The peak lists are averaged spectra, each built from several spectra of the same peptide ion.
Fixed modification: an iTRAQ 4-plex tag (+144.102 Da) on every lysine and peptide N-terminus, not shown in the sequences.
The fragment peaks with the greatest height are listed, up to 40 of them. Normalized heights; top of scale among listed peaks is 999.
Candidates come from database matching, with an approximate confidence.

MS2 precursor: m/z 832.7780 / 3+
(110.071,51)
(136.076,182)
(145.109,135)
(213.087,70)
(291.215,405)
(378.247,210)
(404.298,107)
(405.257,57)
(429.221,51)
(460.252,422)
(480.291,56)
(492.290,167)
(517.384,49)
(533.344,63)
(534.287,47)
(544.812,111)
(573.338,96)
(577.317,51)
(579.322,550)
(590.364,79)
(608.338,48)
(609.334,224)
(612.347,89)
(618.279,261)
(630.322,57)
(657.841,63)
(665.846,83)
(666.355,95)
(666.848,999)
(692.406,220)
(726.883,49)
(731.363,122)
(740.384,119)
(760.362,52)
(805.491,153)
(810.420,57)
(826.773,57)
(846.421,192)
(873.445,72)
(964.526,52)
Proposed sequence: SIDINKEEDFPDLLSNSK
Probability correct: 99%
Elemental formula: C101[13C]9H178N25[15N]3O37
Theoretical neutral mass: 2495.3121 Da
Intensity explained: 71%
Bonds covered: 13 of 17
Matched peaks: 145.109 = whole tag, 213.087 = int(PD), 291.215 = y1, 378.247 = y2, 460.252 = b3, 480.291 = b6++, 492.290 = y3, 544.812 = b7++, 573.338 = b4, 579.322 = y4, 609.334 = b8++, 657.841 = b9-H2O++, 666.848 = b9++, 692.406 = y5, 740.384 = b10++, 805.491 = y6, 826.773 = p-H2O+++, 846.421 = b12++

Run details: This one is from Plasmodium falciparum. MS2 fragmentation method: HCD.